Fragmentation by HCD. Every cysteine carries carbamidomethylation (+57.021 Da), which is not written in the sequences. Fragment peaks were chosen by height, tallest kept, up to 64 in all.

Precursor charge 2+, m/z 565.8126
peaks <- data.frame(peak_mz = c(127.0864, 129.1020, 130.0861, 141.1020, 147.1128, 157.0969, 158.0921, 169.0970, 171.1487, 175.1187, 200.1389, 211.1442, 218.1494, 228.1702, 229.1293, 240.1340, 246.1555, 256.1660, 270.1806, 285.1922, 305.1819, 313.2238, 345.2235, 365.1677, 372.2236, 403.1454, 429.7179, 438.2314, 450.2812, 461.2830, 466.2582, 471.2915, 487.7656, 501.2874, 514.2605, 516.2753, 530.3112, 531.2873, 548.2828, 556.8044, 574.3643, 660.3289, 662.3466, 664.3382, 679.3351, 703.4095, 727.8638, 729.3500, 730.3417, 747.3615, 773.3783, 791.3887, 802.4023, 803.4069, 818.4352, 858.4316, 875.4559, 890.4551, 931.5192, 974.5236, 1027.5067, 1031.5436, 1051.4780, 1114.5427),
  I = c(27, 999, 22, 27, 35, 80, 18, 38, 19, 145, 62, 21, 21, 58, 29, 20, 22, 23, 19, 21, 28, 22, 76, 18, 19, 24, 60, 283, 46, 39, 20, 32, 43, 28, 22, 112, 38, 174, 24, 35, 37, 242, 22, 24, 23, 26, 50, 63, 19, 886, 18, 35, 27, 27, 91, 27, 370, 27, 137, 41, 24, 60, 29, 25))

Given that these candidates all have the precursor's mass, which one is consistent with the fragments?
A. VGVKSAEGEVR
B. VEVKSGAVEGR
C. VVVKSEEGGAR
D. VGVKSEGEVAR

D - VGVKSEGEVAR. Number of matched b and y ions: 12 for A, 4 for B, 4 for C and 15 for D.

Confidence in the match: confident, 99%
Peaks accounted for:
* 175.1187 = y1
* 246.1555 = y2
* 345.2235 = y3
* 531.2873 = y5
* 660.3289 = y6
* 747.3615 = y7
* 875.4559 = y8
* 438.2314 = y8++
* 974.5236 = y9
* 487.7656 = y9++
* 1031.5436 = y10
* 516.2753 = y10++
* 157.0969 = b2
* 256.1660 = b3
* 471.2915 = b5
* 158.0921 = y1-NH3
* 229.1293 = y2-NH3
* 514.2605 = y5-NH3
* 729.3500 = y7-H2O
* 730.3417 = y7-NH3
* 858.4316 = y8-NH3
* 429.7179 = y8-NH3++
* 129.1020 = a2
* 228.1702 = a3
* 556.8044 = precursor-H2O++
* 285.1922 = internal GVK
* 372.2236 = internal GVKS
* 403.1454 = internal SEGE